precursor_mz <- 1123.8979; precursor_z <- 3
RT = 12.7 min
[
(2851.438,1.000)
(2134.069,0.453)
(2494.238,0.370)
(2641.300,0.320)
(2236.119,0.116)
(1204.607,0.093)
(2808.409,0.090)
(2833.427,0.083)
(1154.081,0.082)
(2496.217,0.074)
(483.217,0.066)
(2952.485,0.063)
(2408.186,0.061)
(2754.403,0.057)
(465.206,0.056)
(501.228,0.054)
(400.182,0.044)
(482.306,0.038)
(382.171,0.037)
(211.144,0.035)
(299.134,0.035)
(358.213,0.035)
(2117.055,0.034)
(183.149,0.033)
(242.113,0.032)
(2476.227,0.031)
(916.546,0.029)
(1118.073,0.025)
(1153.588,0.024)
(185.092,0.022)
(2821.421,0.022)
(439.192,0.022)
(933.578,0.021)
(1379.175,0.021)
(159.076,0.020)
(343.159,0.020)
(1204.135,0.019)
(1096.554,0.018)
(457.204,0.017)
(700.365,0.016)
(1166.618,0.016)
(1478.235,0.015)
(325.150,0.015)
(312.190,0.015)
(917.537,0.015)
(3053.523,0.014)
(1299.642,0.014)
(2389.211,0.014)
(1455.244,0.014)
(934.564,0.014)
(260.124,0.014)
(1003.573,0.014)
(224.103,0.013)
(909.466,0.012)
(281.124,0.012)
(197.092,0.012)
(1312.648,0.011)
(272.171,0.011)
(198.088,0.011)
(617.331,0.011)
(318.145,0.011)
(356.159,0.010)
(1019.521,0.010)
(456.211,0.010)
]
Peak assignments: 272.171: y2 +PR; 482.306: y4 +PL; 2134.069: y20; 1118.073: y21++ +T; 1153.588: y22++ +A; 2494.238: y24 +ST; 2641.300: y25 +F; 2754.403: y26 +L; 2851.438: y27 +P; 2952.485: y28 +T; 3053.523: y29 +T; 159.076: b2 +TG; 260.124: b3 +T; 916.546: y8-NH3; 1003.573: y9-NH3; 1166.618: y10-NH3; 2117.055: y20-NH3; 2389.211: y23-H2O; 2476.227: y24-H2O; 1312.648: y25-NH3++; 2833.427: y27-H2O; 242.113: b3-H2O; 299.134: b4-H2O; 400.182: b5-H2O; 501.228: b6-H2O; 183.149: int. PL-CO; 185.092: int. SP; 211.144: int. PL; 312.190: int. TPL; 318.145: int. PGY; 358.213: int. PLF; 617.331: int. PLFSTA
Best candidate: TGTGTTPLFSTATPGYTMASGSVYSPPTRPLPR (very likely, 90%)
PTMs: none; Mass error: +0.2 ppm; Share of listed intensity explained: 74%; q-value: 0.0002; Stretches of unproven order: T1-G2, S10-T11, P14-R29, P30-L31, P32-R33

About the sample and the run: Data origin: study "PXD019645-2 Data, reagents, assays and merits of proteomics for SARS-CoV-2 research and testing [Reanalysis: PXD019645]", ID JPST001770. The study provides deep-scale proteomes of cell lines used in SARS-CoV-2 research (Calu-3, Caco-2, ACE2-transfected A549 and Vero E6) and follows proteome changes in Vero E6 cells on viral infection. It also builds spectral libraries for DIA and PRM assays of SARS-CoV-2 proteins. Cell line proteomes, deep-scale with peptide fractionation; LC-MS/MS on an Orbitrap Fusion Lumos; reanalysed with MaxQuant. Digestion of the proteins employed trypsin. The spectra were recorded on Orbitrap Fusion Lumos.